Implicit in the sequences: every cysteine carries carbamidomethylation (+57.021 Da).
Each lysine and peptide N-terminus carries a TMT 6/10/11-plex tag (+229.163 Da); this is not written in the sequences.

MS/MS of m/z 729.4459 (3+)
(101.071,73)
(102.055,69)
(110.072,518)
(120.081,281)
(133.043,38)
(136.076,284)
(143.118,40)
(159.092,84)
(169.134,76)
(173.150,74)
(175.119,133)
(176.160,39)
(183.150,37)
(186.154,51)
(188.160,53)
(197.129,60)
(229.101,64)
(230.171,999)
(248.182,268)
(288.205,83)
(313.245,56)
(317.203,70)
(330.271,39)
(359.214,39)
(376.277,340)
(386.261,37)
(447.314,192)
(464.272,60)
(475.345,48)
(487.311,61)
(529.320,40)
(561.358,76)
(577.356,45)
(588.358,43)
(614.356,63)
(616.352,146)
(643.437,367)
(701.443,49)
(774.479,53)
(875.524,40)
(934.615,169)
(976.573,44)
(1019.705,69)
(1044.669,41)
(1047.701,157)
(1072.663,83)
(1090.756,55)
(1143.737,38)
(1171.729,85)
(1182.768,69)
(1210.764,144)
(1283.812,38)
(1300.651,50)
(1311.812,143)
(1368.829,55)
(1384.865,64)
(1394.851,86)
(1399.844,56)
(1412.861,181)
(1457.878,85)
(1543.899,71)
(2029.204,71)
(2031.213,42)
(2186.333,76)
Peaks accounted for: immonium F = 120.081, immonium Y = 136.076, tag ion = 230.171, b1 = 317.203, y1 = 376.277, y2 = 447.314, b2 = 464.272, b3 = 577.356, y4 = 643.437, y5 = 774.479, y6 = 875.524, b4 = 934.615, y7 = 976.573, a5 = 1019.705, b5 = 1047.701, a6 = 1182.768, b6 = 1210.764, a7 = 1283.812, b7 = 1311.812, a8 = 1384.865, b8-H2O = 1394.851, b8 = 1412.861, b9 = 1543.899, p = 2186.333
Suggested sequence: SFLKLYTTMPVAK
P(correct): 0.99
Chemical formula: C95[13C]12H175N18[15N]3O24S | Calculated mass: 2185.3153 Da | Precursor error: +0.3 ppm | From protein: Eukaryotic translation initiation factor 3 subunit L (EIF3L, Q9Y262) | Location: 462-474 | Residues whose order the peaks leave open: P10-V11

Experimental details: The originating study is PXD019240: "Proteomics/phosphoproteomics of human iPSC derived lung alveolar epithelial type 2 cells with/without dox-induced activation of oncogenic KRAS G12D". Sample source (organism): Homo sapiens. Sample details: strain: iPSC line with NKX2-1 GFP and SFTPC tdTomato reporters; material: iPSC-derived alveolar epithelial type 2 cells; genotype: doxycycline-inducible KRAS G12D in AAVS1; extract: whole proteome; tmt mix: doxycycline vs vehicle. Digestion protease: trypsin. Measured on Q Exactive HF-X. Multiply charged fragments may be listed at their singly charged m/z, since the data were charge-deconvoluted.